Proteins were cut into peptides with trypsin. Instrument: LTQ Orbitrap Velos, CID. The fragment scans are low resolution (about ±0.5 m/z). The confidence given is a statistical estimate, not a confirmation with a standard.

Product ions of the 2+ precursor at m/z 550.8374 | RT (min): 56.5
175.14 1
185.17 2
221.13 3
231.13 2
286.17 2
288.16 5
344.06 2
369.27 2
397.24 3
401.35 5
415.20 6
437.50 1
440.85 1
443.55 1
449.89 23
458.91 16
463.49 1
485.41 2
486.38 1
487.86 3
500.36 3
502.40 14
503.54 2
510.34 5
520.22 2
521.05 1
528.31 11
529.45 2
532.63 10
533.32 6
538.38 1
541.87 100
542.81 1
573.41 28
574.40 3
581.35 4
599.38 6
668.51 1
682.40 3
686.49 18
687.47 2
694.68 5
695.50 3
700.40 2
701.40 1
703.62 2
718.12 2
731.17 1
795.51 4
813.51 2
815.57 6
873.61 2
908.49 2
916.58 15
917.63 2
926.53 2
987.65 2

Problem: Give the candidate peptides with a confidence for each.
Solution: SSLLTPTIIR
Reliability: 99%

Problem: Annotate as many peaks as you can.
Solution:
  485.41 y(4)-NH3
  502.40 y(4)
  503.54 y(4)+i
  541.87 p-H2O(2+)

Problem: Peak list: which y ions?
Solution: y4.